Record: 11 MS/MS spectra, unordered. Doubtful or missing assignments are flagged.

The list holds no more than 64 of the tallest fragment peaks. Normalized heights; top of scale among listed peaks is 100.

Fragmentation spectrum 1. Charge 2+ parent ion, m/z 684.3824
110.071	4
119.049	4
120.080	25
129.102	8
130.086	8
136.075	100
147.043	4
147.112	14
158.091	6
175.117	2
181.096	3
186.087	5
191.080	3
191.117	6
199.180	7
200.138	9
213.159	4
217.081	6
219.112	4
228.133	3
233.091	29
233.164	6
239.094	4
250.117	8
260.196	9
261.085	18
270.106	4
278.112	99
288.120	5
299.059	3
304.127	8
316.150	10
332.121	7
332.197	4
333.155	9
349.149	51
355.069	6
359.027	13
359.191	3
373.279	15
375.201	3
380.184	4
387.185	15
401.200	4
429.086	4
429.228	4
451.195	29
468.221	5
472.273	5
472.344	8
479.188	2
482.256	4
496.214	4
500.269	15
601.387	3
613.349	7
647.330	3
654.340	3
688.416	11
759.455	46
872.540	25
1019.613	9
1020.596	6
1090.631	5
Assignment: unidentified

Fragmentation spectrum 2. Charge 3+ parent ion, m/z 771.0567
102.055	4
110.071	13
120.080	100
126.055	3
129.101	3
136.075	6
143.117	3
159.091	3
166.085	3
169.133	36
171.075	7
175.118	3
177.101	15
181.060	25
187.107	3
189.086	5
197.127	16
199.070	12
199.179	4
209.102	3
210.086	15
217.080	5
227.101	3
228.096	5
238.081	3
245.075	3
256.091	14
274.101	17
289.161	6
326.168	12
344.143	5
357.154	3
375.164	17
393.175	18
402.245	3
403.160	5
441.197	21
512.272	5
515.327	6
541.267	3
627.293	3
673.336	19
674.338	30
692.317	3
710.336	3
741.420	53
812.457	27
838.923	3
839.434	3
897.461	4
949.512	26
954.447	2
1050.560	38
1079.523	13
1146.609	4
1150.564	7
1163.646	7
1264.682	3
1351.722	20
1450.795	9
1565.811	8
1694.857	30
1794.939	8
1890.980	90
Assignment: unassigned

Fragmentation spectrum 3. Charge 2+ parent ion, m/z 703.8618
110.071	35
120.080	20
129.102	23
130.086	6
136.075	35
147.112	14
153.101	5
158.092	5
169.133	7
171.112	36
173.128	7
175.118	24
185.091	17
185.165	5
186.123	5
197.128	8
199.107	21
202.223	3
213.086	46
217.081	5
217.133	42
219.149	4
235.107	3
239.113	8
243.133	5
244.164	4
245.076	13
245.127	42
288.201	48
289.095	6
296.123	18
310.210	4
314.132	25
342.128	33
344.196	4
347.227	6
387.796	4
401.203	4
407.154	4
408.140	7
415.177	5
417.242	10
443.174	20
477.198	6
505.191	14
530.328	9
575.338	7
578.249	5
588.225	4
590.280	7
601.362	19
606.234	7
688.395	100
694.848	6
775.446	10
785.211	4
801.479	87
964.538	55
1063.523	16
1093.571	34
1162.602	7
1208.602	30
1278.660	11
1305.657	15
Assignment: not identified

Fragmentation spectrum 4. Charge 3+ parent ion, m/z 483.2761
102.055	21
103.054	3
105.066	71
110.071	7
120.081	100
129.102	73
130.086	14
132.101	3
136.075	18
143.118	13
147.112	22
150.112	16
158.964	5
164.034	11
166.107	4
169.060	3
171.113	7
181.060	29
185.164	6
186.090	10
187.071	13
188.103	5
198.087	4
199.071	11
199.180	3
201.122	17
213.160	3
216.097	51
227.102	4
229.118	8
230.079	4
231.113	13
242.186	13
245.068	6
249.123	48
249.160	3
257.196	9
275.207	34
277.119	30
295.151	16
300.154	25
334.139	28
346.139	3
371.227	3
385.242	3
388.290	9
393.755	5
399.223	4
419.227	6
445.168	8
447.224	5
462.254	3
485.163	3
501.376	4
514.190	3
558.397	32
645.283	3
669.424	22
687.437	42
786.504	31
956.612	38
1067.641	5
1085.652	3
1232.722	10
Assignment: unassigned

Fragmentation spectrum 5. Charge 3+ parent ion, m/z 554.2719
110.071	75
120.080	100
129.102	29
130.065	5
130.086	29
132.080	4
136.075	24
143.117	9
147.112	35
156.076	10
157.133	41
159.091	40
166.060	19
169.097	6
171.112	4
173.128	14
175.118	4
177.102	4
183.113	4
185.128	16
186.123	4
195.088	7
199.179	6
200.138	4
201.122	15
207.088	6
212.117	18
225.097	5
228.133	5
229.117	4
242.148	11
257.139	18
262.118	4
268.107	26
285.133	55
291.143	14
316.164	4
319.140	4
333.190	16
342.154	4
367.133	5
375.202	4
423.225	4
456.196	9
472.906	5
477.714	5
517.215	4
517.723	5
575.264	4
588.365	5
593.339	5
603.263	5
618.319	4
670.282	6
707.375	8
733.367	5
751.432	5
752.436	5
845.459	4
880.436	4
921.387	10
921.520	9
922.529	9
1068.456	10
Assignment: FHGGGFVN(+0.98)HNLFWK
Posterior probability: 85%
Other contenders: FHGGGFVNHN(+0.98)LFWK, probability 5%
Modified residues: deamidation on N8 | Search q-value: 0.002 | Protein: Superoxide dismutase (DASC09_019920, A0AAV5QJ74) | Order not shown by the fragments: F1-H2, V7-H9, L11-F12
Fragment assignments (first sequence):
ion	m/z
Imm-H	110.071
Imm-F	120.080
y1-H2O	129.102
y1-NH3	130.086
y1	147.112
Imm-W	159.091
int(HG)	195.088
int(NL-CO)	200.138
int(NL)	228.133
a2	257.139
int(GGF)	262.118
b2	285.133
y2-NH3	316.164
int(GGGF)	319.140
y2	333.190
b3	342.154
int(N(+0.98)HN)	367.133
int(NLF)	375.202
b5	456.196
b9^2	477.714
y4	593.339
b6	603.263
b10	1068.456

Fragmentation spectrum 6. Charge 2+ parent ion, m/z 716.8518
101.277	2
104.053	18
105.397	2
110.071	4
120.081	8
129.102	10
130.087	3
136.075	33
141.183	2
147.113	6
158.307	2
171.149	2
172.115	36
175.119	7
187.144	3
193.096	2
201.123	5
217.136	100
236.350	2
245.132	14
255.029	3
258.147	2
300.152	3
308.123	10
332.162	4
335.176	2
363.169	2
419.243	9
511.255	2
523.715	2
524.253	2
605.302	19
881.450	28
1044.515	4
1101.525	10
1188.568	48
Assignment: MISGYYLGE(+14.02)VMR
Posterior probability: 70%
Other contenders: MISGYYLGEVMR(+14.02), probability 10%
Fragment assignments (first sequence):
ion	m/z
Imm-M	104.053
Imm-Y	136.075
y1	175.119
int(IS)	201.123
a2	217.136
b2	245.132
int(GE(+14.02)V)	300.152
int(SGY)	308.123
b3	332.162
y5	605.302
y7	881.450
y8	1044.515
y9	1101.525
y10	1188.568

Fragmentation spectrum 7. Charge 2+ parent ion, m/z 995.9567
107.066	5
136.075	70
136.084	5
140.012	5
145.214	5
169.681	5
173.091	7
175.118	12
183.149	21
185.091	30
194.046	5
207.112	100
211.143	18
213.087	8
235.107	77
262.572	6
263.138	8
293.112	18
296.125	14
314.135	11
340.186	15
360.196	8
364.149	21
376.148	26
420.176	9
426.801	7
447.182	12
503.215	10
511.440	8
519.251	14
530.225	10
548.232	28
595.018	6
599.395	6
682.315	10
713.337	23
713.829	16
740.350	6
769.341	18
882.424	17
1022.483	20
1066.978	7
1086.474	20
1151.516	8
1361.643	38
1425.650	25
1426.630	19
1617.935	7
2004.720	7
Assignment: AYETTPLEGM(+15.99)LSYSQQ(+0.98)R
Posterior probability: 50%
Other contenders: AYETTPLEGM(+15.99)LSYSQ(+0.98)QR, probability 45%
Protein: Peptidase M24 domain-containing protein (DASC09_042280, A0AAV5QPR5)
Fragment assignments (first sequence):
ion	m/z
Imm-Y	136.075
y1	175.118
int(PL-CO)	183.149
a2	207.112
int(PL)	211.143
b2	235.107
int(YE)	293.112
int(PLE)	340.186
b3	364.149
b4-H2O	447.182
y4	519.251
b5-H2O	548.232
y5	682.315
y12^2	713.337
y6	769.341
y7	882.424
y9-CH4SO	1022.483
y9	1086.474
y12	1425.650

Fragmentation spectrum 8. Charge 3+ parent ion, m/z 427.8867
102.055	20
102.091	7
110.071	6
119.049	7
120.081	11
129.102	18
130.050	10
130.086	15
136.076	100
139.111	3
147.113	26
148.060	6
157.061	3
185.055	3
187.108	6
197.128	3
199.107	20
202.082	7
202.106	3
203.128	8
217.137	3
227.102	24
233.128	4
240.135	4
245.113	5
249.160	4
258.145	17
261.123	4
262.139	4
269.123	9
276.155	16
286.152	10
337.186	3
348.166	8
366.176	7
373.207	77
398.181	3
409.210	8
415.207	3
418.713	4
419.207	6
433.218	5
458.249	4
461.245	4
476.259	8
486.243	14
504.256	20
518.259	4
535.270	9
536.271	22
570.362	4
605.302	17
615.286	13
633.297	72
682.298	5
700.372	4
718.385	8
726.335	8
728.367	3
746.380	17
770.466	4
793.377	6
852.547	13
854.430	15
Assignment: ERFGE(+14.02)IYPEK
Posterior probability: 25%
Other contenders: none
Fragment assignments:
ion	m/z
a1	102.055
Imm-F	120.081
y1-H2O	129.102
y1-NH3	130.086
Imm-Y	136.076
y1	147.113
y3^2	187.108
int(PE-CO)	199.107
int(PE)	227.102
int(YP-CO)	233.128
y2-H2O	258.145
int(YP)	261.123
b2-NH3	269.123
y2	276.155
b2	286.152
y3	373.207
b3-H2O	415.207
b3	433.218
int(RFGE(+14.02))	504.256
y4-H2O	518.259
y4	536.271
a5	605.302
b5-H2O	615.286
b5	633.297
a6	718.385
b6-H2O	728.367
b6	746.380

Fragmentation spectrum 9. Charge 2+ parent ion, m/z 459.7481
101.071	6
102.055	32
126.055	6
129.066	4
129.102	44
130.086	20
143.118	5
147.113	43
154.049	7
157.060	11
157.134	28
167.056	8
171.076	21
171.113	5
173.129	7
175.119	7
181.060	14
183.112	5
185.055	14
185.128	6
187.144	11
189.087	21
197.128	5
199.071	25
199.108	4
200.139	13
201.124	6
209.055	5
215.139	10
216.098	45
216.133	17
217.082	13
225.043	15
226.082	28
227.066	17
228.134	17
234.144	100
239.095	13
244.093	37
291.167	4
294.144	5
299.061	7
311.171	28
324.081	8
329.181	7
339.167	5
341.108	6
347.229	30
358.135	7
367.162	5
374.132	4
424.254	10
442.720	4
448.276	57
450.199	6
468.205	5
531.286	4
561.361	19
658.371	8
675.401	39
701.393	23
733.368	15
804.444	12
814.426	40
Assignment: no reliable match

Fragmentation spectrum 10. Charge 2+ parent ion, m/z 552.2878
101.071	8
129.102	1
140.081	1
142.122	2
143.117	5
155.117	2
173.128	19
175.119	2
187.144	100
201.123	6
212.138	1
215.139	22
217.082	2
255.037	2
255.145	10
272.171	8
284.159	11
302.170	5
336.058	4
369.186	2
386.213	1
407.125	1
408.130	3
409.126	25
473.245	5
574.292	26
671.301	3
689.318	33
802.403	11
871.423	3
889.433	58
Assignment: LTSLELVYK and a calcium ion in place of two protons (+37.947 Da), position not fixed by the fragments
Posterior probability: 40%
Other contenders: none
Fragment assignments:
ion	m/z
y1-H2O	129.102
int(SL-CO)	173.128
a2	187.144
int(SL)	201.123
b2	215.139
b3-H2O	284.159
b3	302.170
y5-H2O	671.301
y5	689.318
y6	802.403
y7-H2O	871.423
y7	889.433

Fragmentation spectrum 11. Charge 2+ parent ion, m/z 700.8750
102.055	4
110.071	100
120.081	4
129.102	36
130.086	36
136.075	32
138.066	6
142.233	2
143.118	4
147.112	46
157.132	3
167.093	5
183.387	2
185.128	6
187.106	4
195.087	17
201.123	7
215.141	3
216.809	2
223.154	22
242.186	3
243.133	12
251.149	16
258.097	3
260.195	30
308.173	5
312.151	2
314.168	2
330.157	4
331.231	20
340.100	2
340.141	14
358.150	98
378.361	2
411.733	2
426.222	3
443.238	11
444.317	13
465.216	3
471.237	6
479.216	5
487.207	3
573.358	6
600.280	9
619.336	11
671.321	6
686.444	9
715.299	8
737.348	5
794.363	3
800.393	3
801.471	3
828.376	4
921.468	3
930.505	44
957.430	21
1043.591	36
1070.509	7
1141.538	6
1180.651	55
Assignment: unidentified

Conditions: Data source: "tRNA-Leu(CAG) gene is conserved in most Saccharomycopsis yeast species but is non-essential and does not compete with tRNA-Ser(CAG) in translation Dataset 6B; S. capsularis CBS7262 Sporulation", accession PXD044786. This sample is of Saccharomycopsis capsularis origin. The study asks whether the tRNA-Leu(CAG) gene retained in Saccharomycopsis yeasts is used in translation, which would give Leu at CUG codons instead of the usual Ser. This dataset holds proteomes of sporulating Saccharomycopsis capsularis strain CBS7262 cells, analysed as fractionated peptides or whole cell lysate, to check the amino acid decoded at CUG sites. Peptides were generated by digestion with trypsin. For these measurements the instrument was Q Exactive. The peak lists were processed by MaxQuant, which moves fragments of known charge to their 1+ m/z.